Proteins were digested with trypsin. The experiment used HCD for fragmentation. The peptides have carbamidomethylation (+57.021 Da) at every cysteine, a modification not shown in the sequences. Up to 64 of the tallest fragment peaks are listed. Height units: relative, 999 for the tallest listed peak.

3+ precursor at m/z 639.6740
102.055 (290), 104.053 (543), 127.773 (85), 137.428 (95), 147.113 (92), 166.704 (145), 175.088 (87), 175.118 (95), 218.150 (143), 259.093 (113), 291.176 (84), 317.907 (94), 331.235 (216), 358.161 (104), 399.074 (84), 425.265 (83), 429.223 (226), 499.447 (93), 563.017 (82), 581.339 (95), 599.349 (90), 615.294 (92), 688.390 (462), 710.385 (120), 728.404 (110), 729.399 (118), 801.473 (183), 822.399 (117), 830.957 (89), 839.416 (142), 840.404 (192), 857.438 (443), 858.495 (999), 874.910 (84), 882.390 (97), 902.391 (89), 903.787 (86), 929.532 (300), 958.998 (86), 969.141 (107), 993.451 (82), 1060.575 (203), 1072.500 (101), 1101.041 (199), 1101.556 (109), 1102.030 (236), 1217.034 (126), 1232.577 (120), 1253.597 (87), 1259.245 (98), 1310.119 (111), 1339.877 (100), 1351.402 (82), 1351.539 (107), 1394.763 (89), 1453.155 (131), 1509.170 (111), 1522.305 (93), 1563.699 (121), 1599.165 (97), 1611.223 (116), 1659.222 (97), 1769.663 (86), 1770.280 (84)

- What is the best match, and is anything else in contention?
  (carb)-VKNLTEEMAGLDEIIAK (0.99)

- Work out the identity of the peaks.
  y1+ 147.11; y2+ 218.15; y3+ 331.24; y6+ 688.39; y7+ 801.47; y8+ 858.50; y9+ 929.53; y10+ 1060.58; b5+ 599.35; b7+ 857.44; b7++ 429.22; b5-H2O+ 581.34; b5-H2O++ 291.18; b6-H2O+ 710.39; b7-NH3+ 840.40; internal EE 259.09; internal LDE 358.16; imm. E 102.06; imm. M 104.05

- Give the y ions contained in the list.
  y1, y2, y3, y6, y7, y8, y9 and y10.

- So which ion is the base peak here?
  Peak at m/z 858.495, assigned y8+: the last 8 residues (GLDEIIAK), charge 1+.

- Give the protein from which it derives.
  Myosin-6 (MYH6, P13533), residues 977 to 993; number of other genes with the same peptide: 1.